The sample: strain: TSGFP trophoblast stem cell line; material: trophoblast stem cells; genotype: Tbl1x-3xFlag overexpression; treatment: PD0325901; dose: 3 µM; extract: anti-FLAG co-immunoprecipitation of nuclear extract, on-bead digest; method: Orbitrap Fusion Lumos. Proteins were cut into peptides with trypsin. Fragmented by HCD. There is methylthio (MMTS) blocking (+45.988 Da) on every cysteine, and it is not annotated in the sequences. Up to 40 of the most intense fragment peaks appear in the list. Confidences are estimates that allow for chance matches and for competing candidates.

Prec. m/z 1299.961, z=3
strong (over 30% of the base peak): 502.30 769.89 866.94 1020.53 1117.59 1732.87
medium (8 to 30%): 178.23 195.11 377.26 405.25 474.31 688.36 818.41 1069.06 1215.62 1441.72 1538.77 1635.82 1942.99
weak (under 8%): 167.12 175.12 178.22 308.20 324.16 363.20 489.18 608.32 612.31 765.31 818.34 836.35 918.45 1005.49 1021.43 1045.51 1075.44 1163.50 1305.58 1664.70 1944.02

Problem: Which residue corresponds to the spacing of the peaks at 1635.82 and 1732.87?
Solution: The residue mass of proline (P) is 97.05, which matches the gap of 97.05.

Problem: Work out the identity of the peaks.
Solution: y1 175.12; y3 363.20; y6 688.36; y8 918.45; y9 1005.49; y11 1215.62; y11^2+ 608.32; y13 1441.72; y14 1538.77; y14^2+ 769.89; y15 1635.82; y15^2+ 818.41; y16 1732.87; y16^2+ 866.94; y18 1942.99; y19^2+ 1020.53; y20^2+ 1069.06; y21^2+ 1117.59; b8 765.31; b9 836.35; b11 1021.43; b13 1163.50; b15 1305.58; b18 1664.70; b9-H2O 818.34; b12-NH3 1075.44; PP-CO internal 167.12; PP internal 195.11; PPL internal 308.20; EPP internal 324.16; PPPL internal 405.25; PPPPL internal 502.30

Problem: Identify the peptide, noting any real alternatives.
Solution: SM(+15.99)TSEAAAANAAAAATEEPPPPLPPPPEPISTEPVETSR - 0.99

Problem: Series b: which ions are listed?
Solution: b8, b9, b11, b13, b15 and b18.

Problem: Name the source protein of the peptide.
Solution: Nuclear receptor corepressor 1 (Ncor1, Q60974), residues 588 to 626.

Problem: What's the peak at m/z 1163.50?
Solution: The ion b13 gives the peak at m/z 1163.50; it corresponds to the first 13 residues (SMTSEAAAANAAA), charge 1+.

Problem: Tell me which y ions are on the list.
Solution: y1, y3, y6, y8, y9, y11, y13, y14, y15, y16, y18, y19, y20 and y21.